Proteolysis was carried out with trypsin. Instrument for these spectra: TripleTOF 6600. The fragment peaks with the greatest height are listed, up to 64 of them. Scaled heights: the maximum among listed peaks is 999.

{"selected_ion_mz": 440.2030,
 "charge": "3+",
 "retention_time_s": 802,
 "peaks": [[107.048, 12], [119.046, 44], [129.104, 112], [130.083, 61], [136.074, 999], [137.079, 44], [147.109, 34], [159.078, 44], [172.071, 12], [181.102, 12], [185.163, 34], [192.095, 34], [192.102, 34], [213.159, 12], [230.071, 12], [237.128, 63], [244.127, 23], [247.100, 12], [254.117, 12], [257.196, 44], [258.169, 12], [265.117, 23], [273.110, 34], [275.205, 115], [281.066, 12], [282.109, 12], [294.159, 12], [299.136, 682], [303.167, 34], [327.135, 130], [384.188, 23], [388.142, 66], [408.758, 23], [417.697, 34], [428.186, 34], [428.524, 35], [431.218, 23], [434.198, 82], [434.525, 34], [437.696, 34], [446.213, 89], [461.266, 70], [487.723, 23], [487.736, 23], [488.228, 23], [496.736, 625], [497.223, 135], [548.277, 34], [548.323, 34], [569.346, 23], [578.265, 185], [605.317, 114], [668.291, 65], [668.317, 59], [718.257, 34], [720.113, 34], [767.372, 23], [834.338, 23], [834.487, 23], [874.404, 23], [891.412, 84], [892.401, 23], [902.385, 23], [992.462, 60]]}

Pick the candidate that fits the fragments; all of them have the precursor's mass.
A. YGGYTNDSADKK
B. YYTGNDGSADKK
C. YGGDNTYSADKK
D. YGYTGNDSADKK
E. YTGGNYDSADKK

Best fit: B
Matched b and y ions by option: 5 for A, 14 for B, 5 for C, 6 for D and 6 for E.

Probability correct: 99%
Assigned peaks: 129.10 -> y1-18 | 130.08 -> y1-17 | 136.07 -> imm. Y | 137.08 -> imm. Y M+1 | 147.11 -> y1 | 159.08 -> internal-TG | 172.07 -> internal-GN | 244.13 -> internal-DK | 257.20 -> y2-18 | 265.12 -> internal-YT | 275.21 -> y2 | 294.16 -> y6-18(2+) | 299.14 -> a2 | 303.17 -> y6(2+) | 327.14 -> b2 | 388.14 -> internal-TGND | 417.70 -> y8(2+) | 428.19 -> b3 | 434.20 -> p-18(3+) | 434.53 -> p-17(3+) | 437.70 -> y9-17(2+) | 446.21 -> y9(2+) | 461.27 -> y4 | 487.74 -> y10-18(2+) | 488.23 -> y10-17(2+) | 496.74 -> y10(2+) | 548.32 -> y5 | 578.27 -> y11(2+) | 605.32 -> y6 | 874.40 -> y9-17 | 891.41 -> y9 | 892.40 -> y9 M+1 | 992.46 -> y10